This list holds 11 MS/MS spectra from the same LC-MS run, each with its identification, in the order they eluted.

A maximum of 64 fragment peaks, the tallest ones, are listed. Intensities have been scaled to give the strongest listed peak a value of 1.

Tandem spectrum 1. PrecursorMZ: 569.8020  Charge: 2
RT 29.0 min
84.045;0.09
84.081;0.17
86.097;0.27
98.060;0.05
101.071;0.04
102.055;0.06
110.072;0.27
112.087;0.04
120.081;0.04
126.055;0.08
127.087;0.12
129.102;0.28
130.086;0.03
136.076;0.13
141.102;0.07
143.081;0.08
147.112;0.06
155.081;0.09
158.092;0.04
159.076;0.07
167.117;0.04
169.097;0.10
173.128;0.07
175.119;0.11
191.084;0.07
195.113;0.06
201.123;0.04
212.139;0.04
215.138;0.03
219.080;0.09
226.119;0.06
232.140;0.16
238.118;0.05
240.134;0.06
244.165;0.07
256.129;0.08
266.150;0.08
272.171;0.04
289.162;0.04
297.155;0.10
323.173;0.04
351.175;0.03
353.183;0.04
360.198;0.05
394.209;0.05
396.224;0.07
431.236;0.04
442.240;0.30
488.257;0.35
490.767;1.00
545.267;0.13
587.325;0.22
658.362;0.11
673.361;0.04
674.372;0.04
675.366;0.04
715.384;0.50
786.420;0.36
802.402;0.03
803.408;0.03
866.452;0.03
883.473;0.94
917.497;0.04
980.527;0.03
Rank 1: TGPPAGAVGAAGGR
Probability: 99%
Mass error: +0.3 ppm
Share of listed intensity explained: 69%
What each peak is: Imm-R-NH3 112.087 | int(GP-CO) 127.087 | int(PA-CO) 141.102 | int(AA) 143.081 | int(GP) 155.081 | y1-NH3 158.092 | b2 159.076 | int(PP-CO) 167.117 | int(PA) 169.097 | y1 175.119 | int(PP) 195.113 | int(PAG) 226.119 | y2 232.140 | b3-H2O 238.118 | b3 256.129 | int(PPA) 266.150 | y3 289.162 | int(PAGA) 297.155 | int(GPPA) 323.173 | b4 353.183 | y4 360.198 | int(PPAGA) 394.209 | int(PAGAV) 396.224 | y5 431.236 | y11²⁺ 442.240 | y6 488.257 | y12²⁺ 490.767 | y7 587.325 | y8 658.362 | y9 715.384 | y10 786.420 | y11-NH3 866.452 | y11 883.473 | y12 980.527

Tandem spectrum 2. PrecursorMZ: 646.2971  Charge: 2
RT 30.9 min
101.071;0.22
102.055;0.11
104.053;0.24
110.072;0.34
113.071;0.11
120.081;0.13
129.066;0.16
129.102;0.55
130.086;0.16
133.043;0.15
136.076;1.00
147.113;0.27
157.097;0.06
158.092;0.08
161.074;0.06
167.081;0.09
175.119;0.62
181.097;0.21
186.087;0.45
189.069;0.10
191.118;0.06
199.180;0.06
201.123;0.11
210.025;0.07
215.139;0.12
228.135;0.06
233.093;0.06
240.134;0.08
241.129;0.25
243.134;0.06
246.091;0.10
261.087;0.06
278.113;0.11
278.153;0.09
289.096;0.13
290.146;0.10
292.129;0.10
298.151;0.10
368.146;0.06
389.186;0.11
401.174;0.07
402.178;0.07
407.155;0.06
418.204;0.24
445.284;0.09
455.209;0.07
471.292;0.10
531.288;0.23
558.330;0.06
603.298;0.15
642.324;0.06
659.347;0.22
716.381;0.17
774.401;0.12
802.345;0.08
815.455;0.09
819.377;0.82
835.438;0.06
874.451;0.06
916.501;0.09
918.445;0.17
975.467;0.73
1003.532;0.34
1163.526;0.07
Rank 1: GAGMGVC(cam)QIQDR
Probability: 99%
Mass error: -1.0 ppm
Share of listed intensity explained: 52%
What each peak is: a2 101.071 | Imm-M 104.053 | b2 129.066 | int(GV-CO) 129.102 | Imm-C(cam) 133.043 | int(GV) 157.097 | a3 158.092 | int(GM-CO) 161.074 | y1 175.119 | b3 186.087 | int(GM) 189.069 | int(GMG) 246.091 | int(C(cam)Q) 289.096 | y2 290.146 | y3-NH3 401.174 | int(C(cam)QI) 402.178 | y3 418.204 | b6-H2O 455.209 | y4 531.288 | y5-NH3 642.324 | y5 659.347 | y6-NH3 802.345 | y6 819.377 | y7 918.445 | y8 975.467 | y10 1163.526

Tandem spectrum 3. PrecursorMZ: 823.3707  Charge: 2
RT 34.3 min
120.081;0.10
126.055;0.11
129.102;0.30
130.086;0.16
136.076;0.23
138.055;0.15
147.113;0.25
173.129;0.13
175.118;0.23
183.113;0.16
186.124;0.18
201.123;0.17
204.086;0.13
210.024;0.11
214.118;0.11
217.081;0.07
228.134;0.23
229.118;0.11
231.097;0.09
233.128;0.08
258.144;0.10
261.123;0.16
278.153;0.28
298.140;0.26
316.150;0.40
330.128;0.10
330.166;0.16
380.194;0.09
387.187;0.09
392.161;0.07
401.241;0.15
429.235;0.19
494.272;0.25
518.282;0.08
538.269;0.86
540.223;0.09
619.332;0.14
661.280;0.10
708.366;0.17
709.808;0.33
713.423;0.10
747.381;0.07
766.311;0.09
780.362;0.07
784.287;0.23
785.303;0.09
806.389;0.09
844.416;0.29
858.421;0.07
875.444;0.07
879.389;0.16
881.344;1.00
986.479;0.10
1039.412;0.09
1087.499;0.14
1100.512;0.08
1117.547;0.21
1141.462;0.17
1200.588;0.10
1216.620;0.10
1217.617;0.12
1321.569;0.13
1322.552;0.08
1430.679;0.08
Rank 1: LNPPGQC(cam)PEDPYMK
Probability: 99%
Mass error: -0.5 ppm
Share of listed intensity explained: 31%
What each peak is: y1-H2O 129.102 | y1-NH3 130.086 | Imm-Y 136.076 | y1 147.113 | b2 228.134 | y2-NH3 261.123 | y2 278.153 | int(PPGQ) 380.194 | int(PYM) 392.161 | y4 538.269 | int(PPGQC(cam)) 540.223 | y11²⁺ 661.280 | y12²⁺ 709.808 | y7 879.389 | y8 1039.412

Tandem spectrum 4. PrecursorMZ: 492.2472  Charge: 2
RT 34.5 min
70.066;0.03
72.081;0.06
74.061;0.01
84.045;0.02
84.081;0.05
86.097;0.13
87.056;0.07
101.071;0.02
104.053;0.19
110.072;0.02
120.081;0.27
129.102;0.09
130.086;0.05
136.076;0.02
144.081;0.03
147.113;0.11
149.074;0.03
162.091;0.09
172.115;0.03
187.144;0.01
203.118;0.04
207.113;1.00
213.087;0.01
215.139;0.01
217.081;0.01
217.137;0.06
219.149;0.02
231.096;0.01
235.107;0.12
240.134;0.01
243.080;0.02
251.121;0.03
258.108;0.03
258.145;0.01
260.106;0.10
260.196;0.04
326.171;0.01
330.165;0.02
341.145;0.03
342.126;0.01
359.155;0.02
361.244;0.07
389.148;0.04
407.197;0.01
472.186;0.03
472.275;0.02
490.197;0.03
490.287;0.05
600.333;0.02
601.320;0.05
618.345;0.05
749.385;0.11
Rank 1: SFMQETLK
Probability: 99%
Mass error: +0.5 ppm
Share of listed intensity explained: 81%
What each peak is: Imm-T 74.061 | Imm-E-H2O 84.045 | Imm-K-NH3 84.081 | Imm-L/I 86.097 | Imm-Q 101.071 | Imm-M 104.053 | Imm-F 120.081 | y1-H2O 129.102 | y1-NH3 130.086 | y1 147.113 | int(TL-CO) 187.144 | a2 207.113 | int(ET-H2O) 213.087 | int(TL) 215.139 | int(ET) 231.096 | b2 235.107 | int(QE) 258.108 | int(MQ) 260.106 | y2 260.196 | int(QET-H2O) 341.145 | int(QET) 359.155 | y3 361.244 | int(MQE) 389.148 | y4-H2O 472.275 | int(MQET) 490.197 | y4 490.287 | y5-H2O 600.333 | y5-NH3 601.320 | y5 618.345 | y6 749.385

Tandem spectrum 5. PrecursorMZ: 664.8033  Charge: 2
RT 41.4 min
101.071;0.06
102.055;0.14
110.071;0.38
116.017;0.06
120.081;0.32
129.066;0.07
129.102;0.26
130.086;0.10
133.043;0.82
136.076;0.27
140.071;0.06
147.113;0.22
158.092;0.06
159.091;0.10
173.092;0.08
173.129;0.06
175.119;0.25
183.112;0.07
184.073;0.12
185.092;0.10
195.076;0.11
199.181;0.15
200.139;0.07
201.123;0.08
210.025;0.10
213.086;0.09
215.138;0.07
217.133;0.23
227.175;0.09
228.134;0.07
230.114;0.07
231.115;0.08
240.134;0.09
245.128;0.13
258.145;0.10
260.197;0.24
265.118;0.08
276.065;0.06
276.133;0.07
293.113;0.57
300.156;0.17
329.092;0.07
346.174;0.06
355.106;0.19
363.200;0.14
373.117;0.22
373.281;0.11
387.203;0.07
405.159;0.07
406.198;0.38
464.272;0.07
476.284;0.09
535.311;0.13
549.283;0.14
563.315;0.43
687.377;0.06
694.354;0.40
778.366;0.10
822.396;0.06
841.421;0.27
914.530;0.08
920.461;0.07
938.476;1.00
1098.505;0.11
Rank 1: ETC(cam)PFMSISTR
Probability: 99%
Mass error: +1.5 ppm
Share of listed intensity explained: 43%
What each peak is: a1 102.055 | Imm-F 120.081 | Imm-C(cam) 133.043 | y1-NH3 158.092 | y1 175.119 | b2-H2O 213.086 | y3-NH3 346.174 | y3 363.200 | b3-H2O 373.117 | int(C(cam)PF) 405.159 | y4 476.284 | y5 563.315 | y6 694.354 | y7 841.421 | y8-H2O 920.461 | y8 938.476 | y9 1098.505

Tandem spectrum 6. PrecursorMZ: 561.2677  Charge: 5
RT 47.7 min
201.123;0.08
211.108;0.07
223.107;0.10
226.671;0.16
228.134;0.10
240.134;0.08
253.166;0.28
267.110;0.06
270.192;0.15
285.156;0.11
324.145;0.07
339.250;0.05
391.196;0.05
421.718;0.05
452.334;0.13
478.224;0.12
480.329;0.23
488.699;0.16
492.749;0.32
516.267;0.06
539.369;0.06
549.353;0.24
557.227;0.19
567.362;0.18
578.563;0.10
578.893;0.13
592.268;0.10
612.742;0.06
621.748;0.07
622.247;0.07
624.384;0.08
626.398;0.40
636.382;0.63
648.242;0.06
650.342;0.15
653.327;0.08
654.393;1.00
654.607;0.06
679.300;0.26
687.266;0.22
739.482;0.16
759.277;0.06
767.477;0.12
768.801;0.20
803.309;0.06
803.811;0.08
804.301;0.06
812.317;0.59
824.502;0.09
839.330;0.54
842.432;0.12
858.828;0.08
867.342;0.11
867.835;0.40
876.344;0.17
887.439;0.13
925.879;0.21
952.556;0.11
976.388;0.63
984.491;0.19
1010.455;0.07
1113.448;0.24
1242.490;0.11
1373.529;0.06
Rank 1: IRPISSIGQVQSYMEHHC(cam)SNSTDR
Probability: 99%
Mass error: +1.7 ppm
Share of listed intensity explained: 80%
What each peak is: int(IS) 201.123 | int(QV) 228.134 | b2-NH3 253.166 | int(EH) 267.110 | b2 270.192 | int(GQV) 285.156 | a3 339.250 | y3 391.196 | a4 452.334 | y4 478.224 | b4 480.329 | y8²⁺ 488.699 | a5 539.369 | b5-H2O 549.353 | y9²⁺ 557.227 | b5 567.362 | y5 592.268 | y10-H2O²⁺ 612.742 | y10²⁺ 621.748 | y10²⁺ 13C 622.247 | a6 626.398 | b6-H2O 636.382 | b6 654.393 | y6 679.300 | y11²⁺ 687.266 | a7 739.482 | b7 767.477 | y12²⁺ 768.801 | y13-H2O²⁺ 803.309 | y13-NH3²⁺ 803.811 | y13²⁺ 812.317 | b8 824.502 | y7 839.330 | y14-H2O²⁺ 867.342 | y14-NH3²⁺ 867.835 | y14²⁺ 876.344 | y15²⁺ 925.879 | b9 952.556 | y8 976.388 | y9 1113.448 | y10 1242.490 | y11 1373.529

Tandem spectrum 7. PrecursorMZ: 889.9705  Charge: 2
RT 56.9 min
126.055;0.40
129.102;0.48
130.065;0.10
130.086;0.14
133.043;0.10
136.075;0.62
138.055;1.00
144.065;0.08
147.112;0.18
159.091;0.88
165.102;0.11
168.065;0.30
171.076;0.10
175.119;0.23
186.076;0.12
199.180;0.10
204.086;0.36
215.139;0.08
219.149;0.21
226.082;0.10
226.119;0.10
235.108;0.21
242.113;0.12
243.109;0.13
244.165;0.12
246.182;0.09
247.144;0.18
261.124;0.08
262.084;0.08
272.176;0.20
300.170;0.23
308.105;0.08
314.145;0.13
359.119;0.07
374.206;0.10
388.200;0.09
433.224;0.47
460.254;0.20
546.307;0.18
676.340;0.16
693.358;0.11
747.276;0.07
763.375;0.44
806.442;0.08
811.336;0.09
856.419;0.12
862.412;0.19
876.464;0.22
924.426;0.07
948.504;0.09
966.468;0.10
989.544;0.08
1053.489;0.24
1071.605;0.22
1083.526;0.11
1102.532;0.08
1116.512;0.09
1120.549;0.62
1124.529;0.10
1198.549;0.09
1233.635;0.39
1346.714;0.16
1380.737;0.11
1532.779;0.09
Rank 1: FVWLIGDQEDTTVKK
Probability: 90%
Mass error: +0.8 ppm
Share of listed intensity explained: 33%
What each peak is: y1-H2O 129.102 | y1-NH3 130.086 | y1 147.112 | Imm-W 159.091 | a2 219.149 | b2 247.144 | b3 433.224 | b4 546.307 | y8 948.504 | y10-H2O 1102.532 | y10 1120.549 | y11 1233.635 | y12 1346.714 | y13 1532.779

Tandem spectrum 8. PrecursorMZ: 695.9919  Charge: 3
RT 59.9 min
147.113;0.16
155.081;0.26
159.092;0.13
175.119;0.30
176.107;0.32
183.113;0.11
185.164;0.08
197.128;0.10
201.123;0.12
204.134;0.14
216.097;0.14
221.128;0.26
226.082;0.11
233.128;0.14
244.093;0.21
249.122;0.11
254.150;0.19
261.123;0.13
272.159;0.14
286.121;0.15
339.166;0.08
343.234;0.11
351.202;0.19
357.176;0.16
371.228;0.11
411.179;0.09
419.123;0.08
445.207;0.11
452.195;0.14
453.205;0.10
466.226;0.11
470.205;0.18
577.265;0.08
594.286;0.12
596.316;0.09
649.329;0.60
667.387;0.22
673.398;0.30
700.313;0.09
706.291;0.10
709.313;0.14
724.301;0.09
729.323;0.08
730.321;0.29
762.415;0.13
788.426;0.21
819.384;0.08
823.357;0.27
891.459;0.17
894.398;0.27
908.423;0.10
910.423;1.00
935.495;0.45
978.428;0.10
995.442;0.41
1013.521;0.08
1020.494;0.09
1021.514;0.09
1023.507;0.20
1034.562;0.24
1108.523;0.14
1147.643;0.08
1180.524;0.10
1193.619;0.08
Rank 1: FTPGMPSPYLTANDQDFGK
Probability: 99%
Mass error: +1.2 ppm
Share of listed intensity explained: 39%
What each peak is: y1 147.113 | y3²⁺ 176.107 | y2 204.134 | a2 221.128 | b2 249.122 | int(PGM) 286.121 | y3 351.202 | int(PSPY) 445.207 | y4 466.226 | int(PGMPS) 470.205 | y5-NH3 577.265 | y5 594.286 | b7-H2O 700.313 | y6 709.313 | y7 823.357 | y8 894.398 | y17-H2O²⁺ 910.423 | b9 978.428 | y9 995.442 | y10 1108.523
Probably mixed in: HSWPESLAC(cam)EELPVYDR, charge 3, m/z 696.66; its peaks: y1 175.119 | b3 411.179 | y3 453.205 | y5 649.329 | b6 724.301 | y6 762.415 | y7 891.459 | b8 908.423 | y8 1020.494 | y9 1180.524

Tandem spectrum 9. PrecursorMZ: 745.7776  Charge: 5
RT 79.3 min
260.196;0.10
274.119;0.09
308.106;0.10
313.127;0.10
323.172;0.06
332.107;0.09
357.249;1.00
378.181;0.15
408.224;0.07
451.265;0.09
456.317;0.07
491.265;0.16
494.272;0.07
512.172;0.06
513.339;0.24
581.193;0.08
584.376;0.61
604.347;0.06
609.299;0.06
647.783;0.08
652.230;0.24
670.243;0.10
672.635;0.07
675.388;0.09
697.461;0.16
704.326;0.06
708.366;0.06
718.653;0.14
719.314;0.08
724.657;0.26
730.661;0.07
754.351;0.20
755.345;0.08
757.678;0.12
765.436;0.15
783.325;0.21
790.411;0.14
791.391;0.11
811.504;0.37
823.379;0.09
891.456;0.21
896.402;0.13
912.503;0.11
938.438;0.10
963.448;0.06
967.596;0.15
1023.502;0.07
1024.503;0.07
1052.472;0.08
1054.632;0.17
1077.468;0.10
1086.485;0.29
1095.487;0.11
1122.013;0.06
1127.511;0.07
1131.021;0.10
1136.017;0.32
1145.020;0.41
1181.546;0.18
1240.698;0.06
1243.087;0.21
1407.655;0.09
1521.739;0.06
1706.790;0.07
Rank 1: LSIHSESC(cam)HGWILGEHGDSSVPVWSGVNIAGVPLK
Probability: 99%
Mass error: +1.3 ppm
Share of listed intensity explained: 53%
What each peak is: y2 260.196 | int(WS) 274.119 | y3 357.249 | b4 451.265 | y4 456.317 | y5 513.339 | y6 584.376 | b11²⁺ 647.783 | b18³⁺ 672.635 | y7 697.461 | b12²⁺ 704.326 | b20³⁺ 730.661 | y8 811.504 | b8-H2O 896.402 | y10 967.596 | y11 1054.632 | b20-H2O²⁺ 1086.485 | b20²⁺ 1095.487 | b21-H2O²⁺ 1136.017 | b21²⁺ 1145.020 | y12 1240.698 | b23²⁺ 1243.087 | b12 1407.655 | b15 1706.790

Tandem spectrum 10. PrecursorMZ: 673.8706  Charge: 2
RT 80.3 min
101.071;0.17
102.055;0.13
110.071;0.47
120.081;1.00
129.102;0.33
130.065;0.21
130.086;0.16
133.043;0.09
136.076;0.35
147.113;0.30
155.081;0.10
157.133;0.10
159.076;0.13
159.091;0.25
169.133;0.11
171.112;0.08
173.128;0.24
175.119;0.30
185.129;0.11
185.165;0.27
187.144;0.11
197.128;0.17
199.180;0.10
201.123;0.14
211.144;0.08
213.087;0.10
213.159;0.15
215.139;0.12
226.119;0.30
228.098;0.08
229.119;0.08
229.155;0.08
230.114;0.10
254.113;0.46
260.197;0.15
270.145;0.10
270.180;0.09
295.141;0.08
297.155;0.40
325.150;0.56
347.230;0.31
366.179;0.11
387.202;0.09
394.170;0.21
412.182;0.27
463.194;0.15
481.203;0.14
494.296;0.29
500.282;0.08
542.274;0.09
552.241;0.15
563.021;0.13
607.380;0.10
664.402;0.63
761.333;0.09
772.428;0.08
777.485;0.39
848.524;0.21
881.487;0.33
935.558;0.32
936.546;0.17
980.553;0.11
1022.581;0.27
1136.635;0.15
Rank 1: (pyro)-QAAASSAIGLFSIK
Probability: 99%
Mass error: +1.8 ppm
Share of listed intensity explained: 62%
What each peak is: Imm-Q 101.071 | Imm-F 120.081 | y1-H2O 129.102 | y1-NH3 130.086 | y1 147.113 | a2 155.081 | int(AI-CO) 157.133 | int(AS) 159.076 | int(IG) 171.112 | int(SI-CO) 173.128 | int(AI) 185.129 | int(SI) 201.123 | a3 226.119 | int(AAS) 230.114 | b3 254.113 | y2 260.197 | a4 297.155 | b4 325.150 | y3 347.230 | b5-H2O 394.170 | b5 412.182 | b6-H2O 481.203 | y4 494.296 | b7-H2O 552.241 | y5 607.380 | y6 664.402 | y7 777.485 | y8 848.524 | y9 935.558 | y10 1022.581

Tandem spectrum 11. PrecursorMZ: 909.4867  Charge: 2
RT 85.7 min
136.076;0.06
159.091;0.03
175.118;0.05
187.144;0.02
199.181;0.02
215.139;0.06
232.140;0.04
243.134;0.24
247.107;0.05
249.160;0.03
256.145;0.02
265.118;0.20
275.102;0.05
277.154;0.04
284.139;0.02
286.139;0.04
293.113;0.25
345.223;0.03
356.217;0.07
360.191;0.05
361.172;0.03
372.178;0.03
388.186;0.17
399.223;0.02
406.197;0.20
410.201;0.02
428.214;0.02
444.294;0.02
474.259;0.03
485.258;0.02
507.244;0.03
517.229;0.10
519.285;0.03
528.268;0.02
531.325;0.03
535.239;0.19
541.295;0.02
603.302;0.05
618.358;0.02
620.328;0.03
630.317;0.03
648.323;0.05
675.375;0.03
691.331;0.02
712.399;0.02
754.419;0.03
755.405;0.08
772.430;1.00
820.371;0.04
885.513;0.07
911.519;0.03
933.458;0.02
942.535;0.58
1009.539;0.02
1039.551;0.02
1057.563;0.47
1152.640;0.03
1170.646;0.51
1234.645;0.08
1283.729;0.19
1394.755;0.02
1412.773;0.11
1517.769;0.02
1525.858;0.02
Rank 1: EYLEIIDGLPGSSVLGR
Probability: 99%
Mass error: +1.0 ppm
Share of listed intensity explained: 89%
What each peak is: Imm-Y 136.076 | y1 175.118 | int(LE-CO) 215.139 | y2 232.140 | int(LE) 243.134 | int(YL-CO) 249.160 | a2 265.118 | b2-H2O 275.102 | int(YL) 277.154 | int(IDG) 286.139 | b2 293.113 | y3 345.223 | int(LEI) 356.217 | b3-H2O 388.186 | int(IIDG) 399.223 | b3 406.197 | int(PGSSV) 428.214 | y4 444.294 | a4 507.244 | b4-H2O 517.229 | y5 531.325 | b4 535.239 | int(PGSSVL) 541.295 | y6 618.358 | a5 620.328 | b5-H2O 630.317 | b5 648.323 | y7 675.375 | y8-H2O 754.419 | y8-NH3 755.405 | y8 772.430 | y9 885.513 | b8 933.458 | y10 942.535 | y11-H2O 1039.551 | y11 1057.563 | y12-H2O 1152.640 | y12 1170.646 | y13 1283.729 | y14-H2O 1394.755 | y14 1412.773 | y15 1525.858

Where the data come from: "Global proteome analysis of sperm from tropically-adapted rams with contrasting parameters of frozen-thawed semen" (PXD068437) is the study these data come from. In terms of species, the sample is from Ovis aries. Sample conditions: strain: hair sheep. Proteins were digested with trypsin. Data were collected on Q Exactive Plus.